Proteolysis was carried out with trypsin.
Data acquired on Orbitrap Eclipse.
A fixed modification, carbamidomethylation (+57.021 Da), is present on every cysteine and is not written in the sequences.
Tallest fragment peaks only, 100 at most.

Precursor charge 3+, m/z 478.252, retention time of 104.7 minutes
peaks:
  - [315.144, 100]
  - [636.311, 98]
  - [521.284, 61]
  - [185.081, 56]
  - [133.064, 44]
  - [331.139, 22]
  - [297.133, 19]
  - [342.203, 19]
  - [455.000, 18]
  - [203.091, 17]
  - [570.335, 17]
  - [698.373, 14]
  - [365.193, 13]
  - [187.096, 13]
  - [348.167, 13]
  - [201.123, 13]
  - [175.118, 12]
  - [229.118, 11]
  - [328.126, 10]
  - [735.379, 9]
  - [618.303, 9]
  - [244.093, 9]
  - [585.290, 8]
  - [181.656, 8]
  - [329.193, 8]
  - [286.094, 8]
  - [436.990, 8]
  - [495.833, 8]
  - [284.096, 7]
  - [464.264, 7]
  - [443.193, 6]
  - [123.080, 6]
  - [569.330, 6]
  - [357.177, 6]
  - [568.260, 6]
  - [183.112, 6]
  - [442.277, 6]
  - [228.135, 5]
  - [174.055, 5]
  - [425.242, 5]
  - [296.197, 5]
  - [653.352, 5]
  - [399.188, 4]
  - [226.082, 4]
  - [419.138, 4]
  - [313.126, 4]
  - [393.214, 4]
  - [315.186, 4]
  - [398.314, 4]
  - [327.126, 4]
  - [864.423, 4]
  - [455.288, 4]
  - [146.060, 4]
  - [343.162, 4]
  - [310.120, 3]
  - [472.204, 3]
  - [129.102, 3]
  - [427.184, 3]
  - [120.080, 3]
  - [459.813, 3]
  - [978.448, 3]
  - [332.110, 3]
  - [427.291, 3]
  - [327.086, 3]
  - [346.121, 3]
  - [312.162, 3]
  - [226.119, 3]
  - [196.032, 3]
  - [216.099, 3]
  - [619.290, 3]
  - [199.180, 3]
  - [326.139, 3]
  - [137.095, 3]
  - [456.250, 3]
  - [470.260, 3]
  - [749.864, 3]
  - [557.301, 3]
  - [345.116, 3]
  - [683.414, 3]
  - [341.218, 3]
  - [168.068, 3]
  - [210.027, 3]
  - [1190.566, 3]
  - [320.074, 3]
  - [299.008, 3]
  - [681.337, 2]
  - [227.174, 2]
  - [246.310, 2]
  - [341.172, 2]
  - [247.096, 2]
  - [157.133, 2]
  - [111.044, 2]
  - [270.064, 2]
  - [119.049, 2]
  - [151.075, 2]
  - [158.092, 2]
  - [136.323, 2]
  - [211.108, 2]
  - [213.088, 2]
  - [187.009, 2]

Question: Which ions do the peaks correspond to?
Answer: y1 +R at 175.118 | y2 +W(kyn) at 365.193 | y3 +V at 464.264 | y4 +G at 521.284 | y5 +D at 636.311 | y6 +V at 735.379 | y7 +E at 864.423 | b2 +LD at 229.118 | b3 +I at 342.203 | b4 +L at 455.288 | b5 +N at 569.330 | b6 +E at 698.373 | y1-NH3 at 158.092 | y2-NH3 at 348.167 | y5-H2O at 618.303 | y5-NH3 at 619.290 | b2-H2O at 211.108 | a2 at 201.123 | a4 at 427.291 | int. ILN at 341.218 | int. NEV at 343.162 | int. LNE at 357.177 | int. ILNE at 470.260

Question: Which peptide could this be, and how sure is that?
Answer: LDILNEVDGVW(kyn)R (highly likely, 90%)

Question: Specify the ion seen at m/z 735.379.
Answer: The ion y6 gives the peak at m/z 735.379; it corresponds to the last 6 residues (VDGVWR), charge 1+.

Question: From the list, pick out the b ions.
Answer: b2, b3, b4, b5 and b6.

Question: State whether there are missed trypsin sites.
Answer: Zero missed sites.